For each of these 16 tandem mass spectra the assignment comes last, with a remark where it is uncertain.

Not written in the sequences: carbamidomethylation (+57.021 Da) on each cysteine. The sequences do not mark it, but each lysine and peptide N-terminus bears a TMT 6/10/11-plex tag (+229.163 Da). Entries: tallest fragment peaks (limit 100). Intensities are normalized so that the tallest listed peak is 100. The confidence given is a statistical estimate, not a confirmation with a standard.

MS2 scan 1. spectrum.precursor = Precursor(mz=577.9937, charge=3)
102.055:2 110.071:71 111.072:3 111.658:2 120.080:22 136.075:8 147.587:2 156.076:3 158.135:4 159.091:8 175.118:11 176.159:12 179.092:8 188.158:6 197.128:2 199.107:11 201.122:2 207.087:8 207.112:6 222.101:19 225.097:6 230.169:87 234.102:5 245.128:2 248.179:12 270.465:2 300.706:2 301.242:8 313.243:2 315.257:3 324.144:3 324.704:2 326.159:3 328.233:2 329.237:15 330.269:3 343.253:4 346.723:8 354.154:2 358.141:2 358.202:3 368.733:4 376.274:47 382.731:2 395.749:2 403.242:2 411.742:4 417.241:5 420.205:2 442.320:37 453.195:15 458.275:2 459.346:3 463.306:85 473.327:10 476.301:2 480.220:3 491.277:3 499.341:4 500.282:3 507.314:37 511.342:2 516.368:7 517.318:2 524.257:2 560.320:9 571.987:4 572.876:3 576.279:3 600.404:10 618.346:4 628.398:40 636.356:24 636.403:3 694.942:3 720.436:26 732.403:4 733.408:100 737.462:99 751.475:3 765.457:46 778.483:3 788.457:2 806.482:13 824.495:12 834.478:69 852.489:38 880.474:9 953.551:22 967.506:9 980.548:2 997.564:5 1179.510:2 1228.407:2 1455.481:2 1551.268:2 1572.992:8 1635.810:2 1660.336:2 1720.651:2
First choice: VLWHSFPEMK
ID confidence: 0.99
Lower-ranked matches: none
Modifications: only the fixed ones | Calculated mass: 1730.9584 Da | Explained intensity: 66% | Bond coverage: 9 of 9 | Precursor neutral mass: 1730.959 Da
Fragment matches: 102.06 -> Imm-E; 110.07 -> Imm-H; 120.08 -> Imm-F; 159.09 -> Imm-W; 207.09 -> HS-H2O internal; 225.10 -> HS internal; 230.17 -> tag ion; 245.13 -> FP internal; 301.24 -> a1; 324.14 -> WH internal; 329.24 -> b1; 358.14 -> PEM internal; 358.20 -> y4-H2O 2+; 376.27 -> y1; 442.32 -> b2; 491.28 -> b6-H2O 2+; 500.28 -> b6 2+; 507.31 -> y2; 524.26 -> LWHS internal; 571.99 -> precursor-H2O 3+; 600.40 -> a3; 618.35 -> y3-H2O; 628.40 -> b3; 636.36 -> y3; 733.41 -> y4; 737.46 -> a4; 765.46 -> b4; 824.50 -> a5; 834.48 -> b5-H2O; 852.49 -> b5; 880.47 -> y5; 967.51 -> y6

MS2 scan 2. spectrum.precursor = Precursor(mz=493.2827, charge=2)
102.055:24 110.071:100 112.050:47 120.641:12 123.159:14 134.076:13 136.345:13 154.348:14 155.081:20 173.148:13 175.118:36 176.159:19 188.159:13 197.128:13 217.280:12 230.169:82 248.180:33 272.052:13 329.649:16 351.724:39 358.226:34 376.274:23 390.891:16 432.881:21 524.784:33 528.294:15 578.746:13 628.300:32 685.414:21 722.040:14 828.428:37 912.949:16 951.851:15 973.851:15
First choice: no peptide assigned
Precursor neutral mass: 984.551 Da

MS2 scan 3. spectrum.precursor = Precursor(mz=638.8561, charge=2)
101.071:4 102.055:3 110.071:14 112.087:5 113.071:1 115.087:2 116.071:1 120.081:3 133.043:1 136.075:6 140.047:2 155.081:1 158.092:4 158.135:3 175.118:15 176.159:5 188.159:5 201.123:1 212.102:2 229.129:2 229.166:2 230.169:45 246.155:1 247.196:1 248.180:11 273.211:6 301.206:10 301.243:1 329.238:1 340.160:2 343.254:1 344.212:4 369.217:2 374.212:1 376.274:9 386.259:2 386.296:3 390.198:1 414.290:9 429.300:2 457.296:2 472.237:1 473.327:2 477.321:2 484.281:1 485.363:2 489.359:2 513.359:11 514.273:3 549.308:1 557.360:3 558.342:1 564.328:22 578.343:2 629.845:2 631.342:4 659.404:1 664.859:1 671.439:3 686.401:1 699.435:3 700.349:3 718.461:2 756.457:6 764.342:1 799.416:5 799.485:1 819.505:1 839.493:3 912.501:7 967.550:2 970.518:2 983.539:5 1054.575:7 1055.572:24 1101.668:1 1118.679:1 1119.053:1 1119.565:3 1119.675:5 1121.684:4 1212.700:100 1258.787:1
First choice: AIVWGM(ox)QAR
ID confidence: 0.95
Lower-ranked matches: none
Modifications: oxidation on M6 | Calculated mass: 1275.6961 Da | Explained intensity: 35% | Bond coverage: 8 of 8 | Precursor neutral mass: 1275.698 Da
Fragment matches: 101.07 -> Imm-Q; 112.09 -> Imm-R-NH3; 158.09 -> y1-NH3; 175.12 -> y1; 229.13 -> y2-NH3; 230.17 -> tag ion; 246.16 -> y2; 273.21 -> a1; 301.21 -> b1; 374.21 -> y3; 386.30 -> a2; 414.29 -> b2; 485.36 -> a3; 513.36 -> b3; 514.27 -> y5-CH4SO; 629.85 -> precursor-H2O 2+; 671.44 -> a4; 699.44 -> b4; 700.35 -> y6-CH4SO; 756.46 -> b5; 764.34 -> y6; 799.42 -> y7-CH4SO; 839.49 -> b6-CH4SO; 912.50 -> y8-CH4SO; 967.55 -> b7-CH4SO

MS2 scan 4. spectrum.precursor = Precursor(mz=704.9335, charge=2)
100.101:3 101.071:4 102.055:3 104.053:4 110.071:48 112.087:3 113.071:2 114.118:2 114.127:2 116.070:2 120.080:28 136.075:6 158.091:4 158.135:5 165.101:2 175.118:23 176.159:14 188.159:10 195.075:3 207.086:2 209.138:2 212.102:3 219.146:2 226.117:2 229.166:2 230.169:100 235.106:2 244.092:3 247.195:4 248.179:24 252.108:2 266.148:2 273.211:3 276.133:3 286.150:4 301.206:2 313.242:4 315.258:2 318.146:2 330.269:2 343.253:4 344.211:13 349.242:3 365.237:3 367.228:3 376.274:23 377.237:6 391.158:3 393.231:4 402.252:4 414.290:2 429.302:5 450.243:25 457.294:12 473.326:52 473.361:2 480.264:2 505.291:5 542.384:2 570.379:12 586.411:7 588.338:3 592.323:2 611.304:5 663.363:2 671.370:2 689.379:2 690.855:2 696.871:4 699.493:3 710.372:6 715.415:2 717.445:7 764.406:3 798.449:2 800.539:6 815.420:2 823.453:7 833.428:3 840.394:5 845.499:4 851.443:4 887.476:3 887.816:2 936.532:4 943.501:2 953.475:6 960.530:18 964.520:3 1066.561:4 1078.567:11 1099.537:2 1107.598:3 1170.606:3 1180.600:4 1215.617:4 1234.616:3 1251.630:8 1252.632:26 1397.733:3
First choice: YSMVIIPK
ID confidence: 0.90
Lower-ranked matches: none
Modifications: only the fixed ones | Calculated mass: 1407.8565 Da | Explained intensity: 31% | Bond coverage: 7 of 7 | Precursor neutral mass: 1407.852 Da
Fragment matches: 104.05 -> Imm-M; 136.08 -> Imm-Y; 230.17 -> tag ion; 365.24 -> a1; 376.27 -> y1; 393.23 -> b1; 473.33 -> y2; 480.26 -> b2; 586.41 -> y3; 611.30 -> b3; 699.49 -> y4; 710.37 -> b4; 823.45 -> b5; 936.53 -> b6

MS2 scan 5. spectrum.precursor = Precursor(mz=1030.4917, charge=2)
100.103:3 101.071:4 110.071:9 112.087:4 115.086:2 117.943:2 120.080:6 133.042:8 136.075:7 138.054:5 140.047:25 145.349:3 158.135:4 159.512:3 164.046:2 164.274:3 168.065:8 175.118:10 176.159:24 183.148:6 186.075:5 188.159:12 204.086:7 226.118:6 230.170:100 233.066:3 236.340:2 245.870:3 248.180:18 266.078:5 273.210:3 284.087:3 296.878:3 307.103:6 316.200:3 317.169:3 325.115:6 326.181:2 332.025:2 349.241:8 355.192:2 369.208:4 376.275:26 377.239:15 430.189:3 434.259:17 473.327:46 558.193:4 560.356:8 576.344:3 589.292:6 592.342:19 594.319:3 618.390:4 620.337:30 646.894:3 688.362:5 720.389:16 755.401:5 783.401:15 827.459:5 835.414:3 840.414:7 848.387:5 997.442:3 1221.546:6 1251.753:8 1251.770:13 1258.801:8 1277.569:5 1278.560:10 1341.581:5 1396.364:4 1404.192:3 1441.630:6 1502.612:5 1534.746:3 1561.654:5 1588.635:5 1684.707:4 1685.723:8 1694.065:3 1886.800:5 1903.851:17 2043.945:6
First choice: FGWYGPQCDCSPK
ID confidence: 0.99
Lower-ranked matches: none
Modifications: only the fixed ones | Calculated mass: 2058.9697 Da | Explained intensity: 48% | Bond coverage: 10 of 12 | Precursor neutral mass: 2058.969 Da
Fragment matches: 101.07 -> Imm-Q; 120.08 -> Imm-F; 133.04 -> Imm-C(cam); 136.08 -> Imm-Y; 230.17 -> tag ion; 349.24 -> a1; 376.28 -> y1; 377.24 -> b1; 434.26 -> b2; 473.33 -> y2; 560.36 -> y3; 592.34 -> a3; 620.34 -> b3; 720.39 -> y4; 755.40 -> a4; 783.40 -> b4; 835.41 -> y5; 840.41 -> b5; 1277.57 -> y9; 1684.71 -> b12

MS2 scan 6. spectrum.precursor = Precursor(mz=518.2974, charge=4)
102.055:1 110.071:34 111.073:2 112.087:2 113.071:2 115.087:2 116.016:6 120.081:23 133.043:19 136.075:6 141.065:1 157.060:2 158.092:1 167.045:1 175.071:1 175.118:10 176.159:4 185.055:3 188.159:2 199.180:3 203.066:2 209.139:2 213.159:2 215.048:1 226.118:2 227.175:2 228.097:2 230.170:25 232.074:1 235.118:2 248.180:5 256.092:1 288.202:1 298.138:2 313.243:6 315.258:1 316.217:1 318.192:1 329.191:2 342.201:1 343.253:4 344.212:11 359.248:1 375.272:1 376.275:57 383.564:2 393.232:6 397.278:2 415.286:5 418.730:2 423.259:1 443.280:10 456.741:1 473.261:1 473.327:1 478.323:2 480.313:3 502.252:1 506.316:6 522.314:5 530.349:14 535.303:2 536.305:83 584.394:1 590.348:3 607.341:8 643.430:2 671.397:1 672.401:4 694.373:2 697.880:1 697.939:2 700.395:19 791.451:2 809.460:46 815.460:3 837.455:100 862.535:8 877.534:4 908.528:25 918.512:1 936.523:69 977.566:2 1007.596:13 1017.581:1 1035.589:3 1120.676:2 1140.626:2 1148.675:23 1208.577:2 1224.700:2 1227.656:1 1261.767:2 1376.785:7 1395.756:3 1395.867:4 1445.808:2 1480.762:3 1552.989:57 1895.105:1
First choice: LHGYHVVLLDSACK
ID confidence: 0.98
Lower-ranked matches: none
Modifications: only the fixed ones | Calculated mass: 2069.1498 Da | Explained intensity: 69% | Bond coverage: 12 of 13 | Precursor neutral mass: 2069.160 Da
Fragment matches: 110.07 -> Imm-H; 111.07 -> Imm-H 13C; 133.04 -> Imm-C(cam); 136.08 -> Imm-Y; 175.07 -> DS-CO internal; 185.06 -> DS-H2O internal; 199.18 -> LL-CO internal; 203.07 -> DS internal; 213.16 -> VL internal; 227.18 -> LL internal; 230.17 -> tag ion; 232.07 -> AC internal; 315.26 -> a1; 342.20 -> LLD internal; 343.25 -> b1; 359.25 -> y1-NH3; 376.28 -> y1; 383.56 -> b8 3+; 480.31 -> b2; 536.31 -> y2; 607.34 -> y3; 672.40 -> a4; 694.37 -> y4; 700.40 -> b4; 809.46 -> a5; 837.46 -> b5; 908.53 -> a6; 918.51 -> b6-H2O; 936.52 -> b6; 1007.60 -> a7; 1017.58 -> b7-H2O; 1035.59 -> b7; 1120.68 -> a8; 1148.68 -> b8; 1261.77 -> b9; 1376.79 -> b10; 1445.81 -> b11-H2O

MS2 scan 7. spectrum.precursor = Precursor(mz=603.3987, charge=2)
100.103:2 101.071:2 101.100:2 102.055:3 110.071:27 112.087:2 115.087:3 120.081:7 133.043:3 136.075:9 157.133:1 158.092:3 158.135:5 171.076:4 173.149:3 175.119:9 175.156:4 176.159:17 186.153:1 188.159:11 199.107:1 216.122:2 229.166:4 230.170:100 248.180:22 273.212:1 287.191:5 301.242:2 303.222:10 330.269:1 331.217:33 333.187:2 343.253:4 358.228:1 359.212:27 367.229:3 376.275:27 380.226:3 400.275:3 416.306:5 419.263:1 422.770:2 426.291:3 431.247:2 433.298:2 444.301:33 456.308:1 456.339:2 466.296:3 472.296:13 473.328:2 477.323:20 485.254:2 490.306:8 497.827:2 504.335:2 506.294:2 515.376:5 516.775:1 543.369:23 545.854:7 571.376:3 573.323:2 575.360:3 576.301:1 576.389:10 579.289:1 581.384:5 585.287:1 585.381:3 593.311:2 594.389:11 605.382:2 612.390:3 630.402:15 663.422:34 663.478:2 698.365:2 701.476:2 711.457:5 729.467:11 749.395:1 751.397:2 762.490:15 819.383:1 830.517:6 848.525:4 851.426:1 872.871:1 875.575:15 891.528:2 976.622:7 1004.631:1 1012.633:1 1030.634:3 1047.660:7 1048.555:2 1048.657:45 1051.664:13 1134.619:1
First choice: TLVSVTK
ID confidence: 0.50
Lower-ranked matches: TVLSVTK (confidence 0.05)
Precursor neutral mass: 1204.783 Da
Fragment matches for the leading candidate: 230.17 -> tag ion; 303.22 -> a1; 331.22 -> b1; 376.28 -> y1; 416.31 -> a2; 426.29 -> b2-H2O; 444.30 -> b2; 477.32 -> y2; 515.38 -> a3; 543.37 -> b3; 576.39 -> y3; 594.39 -> precursor-H2O 2+; 612.39 -> b4-H2O; 630.40 -> b4; 663.42 -> y4; 701.48 -> a5; 711.46 -> b5-H2O; 729.47 -> b5; 762.49 -> y5; 830.52 -> b6; 875.58 -> y6

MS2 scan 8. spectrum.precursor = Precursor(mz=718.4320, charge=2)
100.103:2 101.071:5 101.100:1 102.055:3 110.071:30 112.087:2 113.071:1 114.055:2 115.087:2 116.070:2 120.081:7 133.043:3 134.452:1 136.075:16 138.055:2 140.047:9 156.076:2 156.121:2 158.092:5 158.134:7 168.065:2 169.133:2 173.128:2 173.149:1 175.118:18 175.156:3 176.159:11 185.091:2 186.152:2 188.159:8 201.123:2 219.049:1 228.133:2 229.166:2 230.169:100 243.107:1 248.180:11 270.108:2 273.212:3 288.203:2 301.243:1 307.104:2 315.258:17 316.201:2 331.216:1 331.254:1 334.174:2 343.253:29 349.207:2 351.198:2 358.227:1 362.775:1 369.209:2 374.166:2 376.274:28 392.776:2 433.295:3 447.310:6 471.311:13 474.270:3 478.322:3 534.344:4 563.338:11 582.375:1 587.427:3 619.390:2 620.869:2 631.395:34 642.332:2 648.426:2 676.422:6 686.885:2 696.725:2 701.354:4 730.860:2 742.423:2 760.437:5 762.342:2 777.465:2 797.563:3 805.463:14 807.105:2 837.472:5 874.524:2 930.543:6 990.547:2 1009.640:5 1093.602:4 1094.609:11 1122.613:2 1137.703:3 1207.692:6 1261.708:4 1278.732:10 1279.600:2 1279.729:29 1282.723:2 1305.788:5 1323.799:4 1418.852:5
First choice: LYGLEPSAK
ID confidence: 0.98
Lower-ranked matches: none
Modifications: only the fixed ones | Calculated mass: 1434.8488 Da | Explained intensity: 48% | Bond coverage: 8 of 8 | Precursor neutral mass: 1434.849 Da
Fragment matches: 102.06 -> Imm-E; 136.08 -> Imm-Y; 230.17 -> tag ion; 315.26 -> a1; 316.20 -> y4 2+; 334.17 -> YGL internal; 343.25 -> b1; 376.27 -> y1; 447.31 -> y2; 478.32 -> a2; 534.34 -> y3; 563.34 -> b3; 631.40 -> y4; 648.43 -> a4; 676.42 -> b4; 742.42 -> y5-H2O; 760.44 -> y5; 777.47 -> a5; 805.46 -> b5; 930.54 -> y7; 1093.60 -> y8

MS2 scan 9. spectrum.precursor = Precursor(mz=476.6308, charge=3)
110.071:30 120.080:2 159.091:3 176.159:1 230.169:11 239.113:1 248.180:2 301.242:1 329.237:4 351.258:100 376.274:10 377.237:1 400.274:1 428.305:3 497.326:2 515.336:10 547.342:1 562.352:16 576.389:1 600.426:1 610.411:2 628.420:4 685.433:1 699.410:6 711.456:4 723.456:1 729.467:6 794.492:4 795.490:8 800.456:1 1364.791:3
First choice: VVSITHWK
ID confidence: 0.99
Lower-ranked matches: none
Modifications: only the fixed ones | Calculated mass: 1426.8702 Da | Explained intensity: 48% | Bond coverage: 7 of 7 | Precursor neutral mass: 1426.871 Da
Fragment matches: 110.07 -> Imm-H; 159.09 -> Imm-W; 230.17 -> tag ion; 239.11 -> TH internal; 301.24 -> a1; 329.24 -> b1; 376.27 -> y1; 428.31 -> b2; 497.33 -> b3-H2O; 515.34 -> b3; 562.35 -> y2; 600.43 -> a4; 610.41 -> b4-H2O; 628.42 -> b4; 699.41 -> y3; 711.46 -> b5-H2O; 729.47 -> b5; 800.46 -> y4

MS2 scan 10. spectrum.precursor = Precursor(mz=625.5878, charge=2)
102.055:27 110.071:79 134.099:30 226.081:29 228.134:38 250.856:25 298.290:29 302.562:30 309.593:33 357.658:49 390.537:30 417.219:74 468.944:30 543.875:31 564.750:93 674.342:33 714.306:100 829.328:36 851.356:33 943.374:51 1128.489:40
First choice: no confident match
Precursor neutral mass: 1249.161 Da

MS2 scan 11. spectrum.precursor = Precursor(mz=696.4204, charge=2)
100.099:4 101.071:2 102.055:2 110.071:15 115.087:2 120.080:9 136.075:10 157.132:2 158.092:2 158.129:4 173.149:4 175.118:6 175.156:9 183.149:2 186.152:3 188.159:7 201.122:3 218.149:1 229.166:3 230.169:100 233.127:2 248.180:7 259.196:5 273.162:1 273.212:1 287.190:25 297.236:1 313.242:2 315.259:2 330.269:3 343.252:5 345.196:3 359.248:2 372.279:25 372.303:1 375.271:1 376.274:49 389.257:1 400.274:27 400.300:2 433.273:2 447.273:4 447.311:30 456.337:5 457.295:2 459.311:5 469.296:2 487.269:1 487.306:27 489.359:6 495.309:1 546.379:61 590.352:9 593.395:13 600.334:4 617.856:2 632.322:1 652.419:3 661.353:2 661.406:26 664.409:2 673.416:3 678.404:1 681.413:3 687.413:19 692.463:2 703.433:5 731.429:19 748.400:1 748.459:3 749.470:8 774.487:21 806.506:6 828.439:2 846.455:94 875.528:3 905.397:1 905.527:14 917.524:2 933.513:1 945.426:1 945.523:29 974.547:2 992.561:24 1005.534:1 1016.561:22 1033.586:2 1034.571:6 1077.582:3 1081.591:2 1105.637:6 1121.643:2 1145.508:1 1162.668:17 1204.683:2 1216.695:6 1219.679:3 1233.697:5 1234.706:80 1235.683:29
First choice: GLSMLDVAK
ID confidence: 0.99
Lower-ranked matches: none
Modifications: only the fixed ones | Calculated mass: 1390.8260 Da | Explained intensity: 64% | Bond coverage: 8 of 8 | Precursor neutral mass: 1390.826 Da
Fragment matches: 201.12 -> LS internal; 230.17 -> tag ion; 259.20 -> a1; 287.19 -> b1; 359.25 -> y1-NH3; 372.28 -> a2; 376.27 -> y1; 400.27 -> b2; 447.31 -> y2; 459.31 -> a3; 469.30 -> b3-H2O; 487.31 -> b3; 546.38 -> y3; 600.33 -> b4-H2O; 661.41 -> y4; 687.41 -> precursor-H2O 2+; 703.43 -> a5; 731.43 -> b5; 774.49 -> y5; 828.44 -> b6-H2O; 846.46 -> b6; 905.53 -> y6; 917.52 -> a7; 945.52 -> b7; 974.55 -> y7-H2O; 992.56 -> y7; 1016.56 -> b8; 1105.64 -> y8

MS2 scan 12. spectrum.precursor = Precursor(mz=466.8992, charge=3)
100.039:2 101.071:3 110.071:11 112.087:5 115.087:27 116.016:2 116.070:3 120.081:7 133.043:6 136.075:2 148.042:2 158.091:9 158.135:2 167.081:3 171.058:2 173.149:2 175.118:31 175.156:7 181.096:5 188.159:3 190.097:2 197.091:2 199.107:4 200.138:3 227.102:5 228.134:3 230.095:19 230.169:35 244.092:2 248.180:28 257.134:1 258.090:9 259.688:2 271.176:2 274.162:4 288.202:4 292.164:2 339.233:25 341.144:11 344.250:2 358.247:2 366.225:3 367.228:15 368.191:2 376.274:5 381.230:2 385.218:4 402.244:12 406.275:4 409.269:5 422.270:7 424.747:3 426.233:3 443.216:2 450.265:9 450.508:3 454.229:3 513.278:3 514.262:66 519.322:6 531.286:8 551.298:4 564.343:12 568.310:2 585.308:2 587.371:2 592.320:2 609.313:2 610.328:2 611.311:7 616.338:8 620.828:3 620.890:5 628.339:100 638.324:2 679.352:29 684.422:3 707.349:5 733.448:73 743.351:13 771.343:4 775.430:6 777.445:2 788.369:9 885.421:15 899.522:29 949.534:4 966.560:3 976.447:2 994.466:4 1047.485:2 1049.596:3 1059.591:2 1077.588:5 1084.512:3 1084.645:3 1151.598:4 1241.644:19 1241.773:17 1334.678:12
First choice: not identified
Precursor neutral mass: 1397.676 Da

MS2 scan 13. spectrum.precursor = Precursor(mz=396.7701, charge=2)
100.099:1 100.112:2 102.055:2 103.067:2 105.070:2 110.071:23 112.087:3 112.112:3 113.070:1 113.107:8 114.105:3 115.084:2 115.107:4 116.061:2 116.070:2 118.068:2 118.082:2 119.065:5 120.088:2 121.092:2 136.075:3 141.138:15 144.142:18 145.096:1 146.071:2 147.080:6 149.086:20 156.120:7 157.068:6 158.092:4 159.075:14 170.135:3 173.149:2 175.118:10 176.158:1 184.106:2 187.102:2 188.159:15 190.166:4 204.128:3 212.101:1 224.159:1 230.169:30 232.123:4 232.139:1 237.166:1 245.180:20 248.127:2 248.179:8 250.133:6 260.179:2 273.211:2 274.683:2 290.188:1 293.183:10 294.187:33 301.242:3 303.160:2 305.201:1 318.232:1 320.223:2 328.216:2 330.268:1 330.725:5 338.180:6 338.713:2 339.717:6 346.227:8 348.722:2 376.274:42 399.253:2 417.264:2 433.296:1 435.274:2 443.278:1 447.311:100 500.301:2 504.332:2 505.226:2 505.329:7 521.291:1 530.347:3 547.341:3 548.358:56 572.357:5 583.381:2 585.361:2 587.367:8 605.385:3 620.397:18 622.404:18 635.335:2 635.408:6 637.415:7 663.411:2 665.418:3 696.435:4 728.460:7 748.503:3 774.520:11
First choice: unassigned
Precursor neutral mass: 791.526 Da

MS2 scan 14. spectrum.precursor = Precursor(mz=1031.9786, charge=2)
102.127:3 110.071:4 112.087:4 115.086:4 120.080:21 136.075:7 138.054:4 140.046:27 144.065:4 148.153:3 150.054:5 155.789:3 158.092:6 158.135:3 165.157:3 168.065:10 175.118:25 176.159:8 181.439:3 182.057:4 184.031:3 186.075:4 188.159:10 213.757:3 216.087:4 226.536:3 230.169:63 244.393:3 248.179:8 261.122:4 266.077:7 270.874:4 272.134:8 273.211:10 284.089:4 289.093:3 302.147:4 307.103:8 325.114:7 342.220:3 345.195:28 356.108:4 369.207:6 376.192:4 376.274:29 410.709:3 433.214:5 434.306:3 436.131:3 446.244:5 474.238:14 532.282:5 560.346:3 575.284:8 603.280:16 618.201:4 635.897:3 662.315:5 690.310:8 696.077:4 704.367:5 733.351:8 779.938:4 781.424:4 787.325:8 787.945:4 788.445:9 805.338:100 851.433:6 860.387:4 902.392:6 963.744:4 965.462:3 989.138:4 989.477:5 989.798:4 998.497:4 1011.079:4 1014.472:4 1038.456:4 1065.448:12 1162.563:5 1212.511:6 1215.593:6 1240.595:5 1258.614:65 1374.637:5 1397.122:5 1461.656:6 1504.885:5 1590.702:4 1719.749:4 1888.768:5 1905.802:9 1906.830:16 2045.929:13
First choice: DEESDPYFFATVGSNR
ID confidence: 0.99
Lower-ranked matches: none
Modifications: only the fixed ones | Calculated mass: 2061.9483 Da | Explained intensity: 54% | Bond coverage: 13 of 15 | Precursor neutral mass: 2061.943 Da
Fragment matches: 112.09 -> Imm-R-NH3; 120.08 -> Imm-F; 136.08 -> Imm-Y; 158.09 -> y1-NH3; 175.12 -> y1; 230.17 -> tag ion; 261.12 -> PY internal; 272.13 -> y2-NH3; 345.20 -> b1; 376.19 -> y3; 433.21 -> y4; 446.24 -> a2; 474.24 -> b2; 532.28 -> y5; 575.28 -> a3; 603.28 -> b3; 662.32 -> a4; 690.31 -> b4; 704.37 -> y7; 787.33 -> b5-H2O; 805.34 -> b5; 851.43 -> y8; 902.39 -> b6; 998.50 -> y9; 1065.45 -> b7; 1212.51 -> b8; 1240.60 -> y11-H2O; 1258.61 -> y11

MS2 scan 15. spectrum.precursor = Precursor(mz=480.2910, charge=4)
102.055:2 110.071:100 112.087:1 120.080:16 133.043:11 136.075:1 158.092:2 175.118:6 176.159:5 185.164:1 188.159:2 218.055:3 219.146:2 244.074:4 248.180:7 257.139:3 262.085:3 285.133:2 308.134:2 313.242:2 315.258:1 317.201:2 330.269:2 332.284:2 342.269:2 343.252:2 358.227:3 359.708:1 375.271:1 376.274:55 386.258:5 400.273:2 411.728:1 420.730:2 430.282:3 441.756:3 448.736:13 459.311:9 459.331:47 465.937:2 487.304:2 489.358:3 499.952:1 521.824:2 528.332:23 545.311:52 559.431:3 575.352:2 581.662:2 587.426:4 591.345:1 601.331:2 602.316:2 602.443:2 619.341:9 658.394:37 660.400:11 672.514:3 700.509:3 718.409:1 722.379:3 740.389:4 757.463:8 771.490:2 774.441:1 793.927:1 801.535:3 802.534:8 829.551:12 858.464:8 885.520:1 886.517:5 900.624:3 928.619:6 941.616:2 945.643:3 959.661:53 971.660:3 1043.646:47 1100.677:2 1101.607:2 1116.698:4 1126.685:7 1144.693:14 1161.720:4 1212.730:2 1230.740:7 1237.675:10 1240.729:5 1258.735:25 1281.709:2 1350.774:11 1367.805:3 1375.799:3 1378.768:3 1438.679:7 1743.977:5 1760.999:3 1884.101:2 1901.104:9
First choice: KIEVDTNHFK
ID confidence: 0.95
Lower-ranked matches: none
Modifications: only the fixed ones | Calculated mass: 1917.1292 Da | Explained intensity: 43% | Bond coverage: 9 of 9 | Precursor neutral mass: 1917.135 Da
Fragment matches: 102.06 -> Imm-E; 110.07 -> Imm-H; 120.08 -> Imm-F; 257.14 -> HF-CO internal; 285.13 -> HF internal; 376.27 -> y1; 465.94 -> b8 3+; 559.43 -> a1; 587.43 -> b1; 660.40 -> y3; 672.51 -> a2; 700.51 -> b2; 774.44 -> y4; 829.55 -> b3; 858.46 -> y5-NH3; 900.62 -> a4; 928.62 -> b4; 1043.65 -> b5; 1116.70 -> a6; 1126.69 -> b6-H2O; 1144.69 -> b6; 1230.74 -> a7; 1240.73 -> b7-H2O; 1258.74 -> b7; 1378.77 -> b8-NH3

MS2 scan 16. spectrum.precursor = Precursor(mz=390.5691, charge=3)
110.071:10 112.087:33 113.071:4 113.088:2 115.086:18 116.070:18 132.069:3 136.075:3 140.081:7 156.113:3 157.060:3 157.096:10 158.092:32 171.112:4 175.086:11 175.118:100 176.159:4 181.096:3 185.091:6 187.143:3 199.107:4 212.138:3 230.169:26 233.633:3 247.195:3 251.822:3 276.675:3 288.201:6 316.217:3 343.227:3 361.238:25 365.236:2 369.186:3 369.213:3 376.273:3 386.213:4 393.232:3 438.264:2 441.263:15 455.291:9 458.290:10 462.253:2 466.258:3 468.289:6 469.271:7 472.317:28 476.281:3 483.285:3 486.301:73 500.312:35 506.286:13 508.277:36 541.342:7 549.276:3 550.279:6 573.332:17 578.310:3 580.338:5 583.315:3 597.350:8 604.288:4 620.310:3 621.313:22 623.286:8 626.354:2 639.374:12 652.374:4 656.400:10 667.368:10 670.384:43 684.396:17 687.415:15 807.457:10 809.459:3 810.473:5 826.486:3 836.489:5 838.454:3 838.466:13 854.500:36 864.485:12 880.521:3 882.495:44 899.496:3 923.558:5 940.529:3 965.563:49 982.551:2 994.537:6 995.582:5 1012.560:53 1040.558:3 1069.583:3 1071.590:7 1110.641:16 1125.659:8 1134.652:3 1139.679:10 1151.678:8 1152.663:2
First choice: NRPSPTLR
ID confidence: 0.95
Lower-ranked matches: none
Modifications: only the fixed ones | Calculated mass: 1168.6879 Da | Explained intensity: 49% | Bond coverage: 6 of 7 | Precursor neutral mass: 1168.685 Da
Fragment matches: 112.09 -> Imm-R-NH3; 113.09 -> Imm-R-NH3 13C; 158.09 -> y1-NH3; 175.12 -> y1; 230.17 -> tag ion; 288.20 -> y2; 316.22 -> a1; 468.29 -> y4-H2O; 469.27 -> y4-NH3; 472.32 -> a2; 483.29 -> b2-NH3; 486.30 -> y4; 500.31 -> b2; 573.33 -> y5; 580.34 -> b3-NH3; 652.37 -> y6-H2O; 656.40 -> a4; 667.37 -> b4-NH3; 670.38 -> y6; 684.40 -> b4; 809.46 -> y7-NH3; 826.49 -> y7; 854.50 -> a6; 864.49 -> b6-H2O; 882.50 -> b6; 995.58 -> b7

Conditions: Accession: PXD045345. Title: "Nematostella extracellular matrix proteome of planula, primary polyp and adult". The origin of the sample is Nematostella vectensis. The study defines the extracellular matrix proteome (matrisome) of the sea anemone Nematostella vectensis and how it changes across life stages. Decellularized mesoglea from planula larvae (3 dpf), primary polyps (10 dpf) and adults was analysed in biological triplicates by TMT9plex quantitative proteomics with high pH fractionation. Cleaved with trypsin. The instrument in this experiment was Q Exactive.